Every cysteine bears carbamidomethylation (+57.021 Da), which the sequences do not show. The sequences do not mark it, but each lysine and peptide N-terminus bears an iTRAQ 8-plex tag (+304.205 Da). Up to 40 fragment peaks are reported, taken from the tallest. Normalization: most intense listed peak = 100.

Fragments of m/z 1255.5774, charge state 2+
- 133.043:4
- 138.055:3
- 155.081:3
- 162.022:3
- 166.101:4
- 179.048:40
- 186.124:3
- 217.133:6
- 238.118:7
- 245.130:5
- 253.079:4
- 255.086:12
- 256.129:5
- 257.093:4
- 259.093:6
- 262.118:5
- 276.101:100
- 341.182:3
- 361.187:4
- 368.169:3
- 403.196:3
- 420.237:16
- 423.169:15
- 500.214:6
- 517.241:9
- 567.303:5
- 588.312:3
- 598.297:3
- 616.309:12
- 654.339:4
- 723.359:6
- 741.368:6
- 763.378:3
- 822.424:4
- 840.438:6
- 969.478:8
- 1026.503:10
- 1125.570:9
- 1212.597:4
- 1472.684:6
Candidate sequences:
  DFSSVEGVSMEPGTFNVFPC: very high, 99%
Mods: only the fixed ones
Chemical formula: C104[13C]7H164N25[15N]O36S2
Precursor mass error: -1.8 ppm
Share of listed intensity explained: 80%
Cleavages seen: 13 of 19
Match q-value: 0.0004
Peptide ends: one end was not made by the enzyme
Order not fixed by the main ion series: M10-E11, P12-V17
Peak annotations: 133.043 is imm. C(cam); 155.081 is internal-PG; 179.048 is y1; 238.118 is internal-PGT-H2O; 256.129 is internal-PGT; 262.118 is internal-FN; 276.101 is y2; 361.187 is internal-FNV; 403.196 is internal-PGTF; 420.237 is b1; 423.169 is y3; 517.241 is internal-PGTFN; 567.303 is b2; 616.309 is internal-PGTFNV; 654.339 is b3; 723.359 is b4-H2O; 741.368 is b4; 822.424 is b5-H2O; 840.438 is b5; 969.478 is b6; 1026.503 is b7; 1125.570 is b8; 1212.597 is b9; 1472.684 is b11

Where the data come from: Species of origin: Homo sapiens. Recorded for this sample: material: uterosacral ligament connective tissue. Digestion was done with trypsin. Acquisition was done on Q Exactive.